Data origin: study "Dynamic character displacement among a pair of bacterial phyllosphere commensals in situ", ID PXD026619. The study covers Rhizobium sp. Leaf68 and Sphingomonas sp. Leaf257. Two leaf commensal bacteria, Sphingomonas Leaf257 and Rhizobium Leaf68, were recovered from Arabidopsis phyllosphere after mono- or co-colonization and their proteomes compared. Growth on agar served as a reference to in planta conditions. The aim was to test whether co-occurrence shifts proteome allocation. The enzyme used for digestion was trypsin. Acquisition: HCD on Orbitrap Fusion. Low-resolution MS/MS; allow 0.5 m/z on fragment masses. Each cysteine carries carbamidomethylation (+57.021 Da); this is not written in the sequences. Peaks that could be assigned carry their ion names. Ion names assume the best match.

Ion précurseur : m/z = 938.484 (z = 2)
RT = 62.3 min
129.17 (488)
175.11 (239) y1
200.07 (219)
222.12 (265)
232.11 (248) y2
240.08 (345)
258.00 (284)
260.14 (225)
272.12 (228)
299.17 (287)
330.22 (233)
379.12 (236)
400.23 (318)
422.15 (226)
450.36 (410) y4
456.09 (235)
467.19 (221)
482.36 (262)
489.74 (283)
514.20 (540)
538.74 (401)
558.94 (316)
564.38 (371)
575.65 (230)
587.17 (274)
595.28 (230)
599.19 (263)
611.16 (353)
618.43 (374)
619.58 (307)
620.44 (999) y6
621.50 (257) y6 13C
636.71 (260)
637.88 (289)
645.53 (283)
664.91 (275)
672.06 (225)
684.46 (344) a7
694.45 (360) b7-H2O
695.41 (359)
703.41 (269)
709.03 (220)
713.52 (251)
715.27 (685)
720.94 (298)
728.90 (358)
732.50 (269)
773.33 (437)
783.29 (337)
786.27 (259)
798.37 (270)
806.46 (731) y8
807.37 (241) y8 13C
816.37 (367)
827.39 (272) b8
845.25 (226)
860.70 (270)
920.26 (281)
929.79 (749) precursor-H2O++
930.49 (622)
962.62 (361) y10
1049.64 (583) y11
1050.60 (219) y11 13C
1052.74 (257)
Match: EKAQAAIDSGVADGIAFGR [0.50] or EKAQAALDSGVADGIAFGR [0.50]
These differ only by I and L, which have the same mass.
Measured neutral mass: 1874.953 Da